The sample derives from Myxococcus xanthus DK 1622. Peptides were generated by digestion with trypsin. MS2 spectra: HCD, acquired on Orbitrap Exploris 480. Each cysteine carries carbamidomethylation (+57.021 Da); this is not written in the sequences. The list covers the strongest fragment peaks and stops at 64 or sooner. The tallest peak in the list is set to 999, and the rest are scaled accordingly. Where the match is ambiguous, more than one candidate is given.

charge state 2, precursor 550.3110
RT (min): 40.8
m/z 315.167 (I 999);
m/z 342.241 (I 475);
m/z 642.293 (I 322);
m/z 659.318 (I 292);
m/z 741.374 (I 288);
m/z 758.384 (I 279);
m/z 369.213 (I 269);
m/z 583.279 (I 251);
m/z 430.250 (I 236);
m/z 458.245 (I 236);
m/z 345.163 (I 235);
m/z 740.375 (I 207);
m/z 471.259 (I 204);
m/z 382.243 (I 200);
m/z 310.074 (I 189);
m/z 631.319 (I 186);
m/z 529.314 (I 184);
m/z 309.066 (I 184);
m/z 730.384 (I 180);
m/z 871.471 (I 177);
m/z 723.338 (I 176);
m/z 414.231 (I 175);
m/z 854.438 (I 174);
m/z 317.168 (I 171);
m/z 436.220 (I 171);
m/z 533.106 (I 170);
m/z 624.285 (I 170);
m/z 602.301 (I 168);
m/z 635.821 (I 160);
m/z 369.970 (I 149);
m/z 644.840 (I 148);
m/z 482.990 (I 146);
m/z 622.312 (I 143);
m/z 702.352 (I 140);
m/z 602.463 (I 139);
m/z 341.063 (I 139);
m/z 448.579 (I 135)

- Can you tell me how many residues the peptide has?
  It contains 11 residues.

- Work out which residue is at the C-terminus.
  Leucine or isoleucine, symbol L/I.

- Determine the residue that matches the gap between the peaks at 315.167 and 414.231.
  They sit 99.064 apart, and that matches valine (V) (residue mass 99.068).

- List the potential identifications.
  SNLVGMGVLPL
How sure: confident
Other candidates: none in contention

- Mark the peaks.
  {"y3": 342.241, "b3": 315.167, "b4": 414.231, "b5": 471.259, "b6": 602.301, "b7": 659.318, "b8": 758.384, "b9": 871.471, "b7-NH3": 642.293, "b8-H2O": 740.375, "b8-NH3": 741.374, "b9-NH3": 854.438}

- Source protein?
  Aconitate hydratase (acnA, Q1DCK3), residues 821 to 831.

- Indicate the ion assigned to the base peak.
  The peak at m/z 315.167 belongs to b3, i.e. the first 3 residues (SNL), charge 1+.

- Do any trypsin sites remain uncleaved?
  No missed sites.

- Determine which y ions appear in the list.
  y3.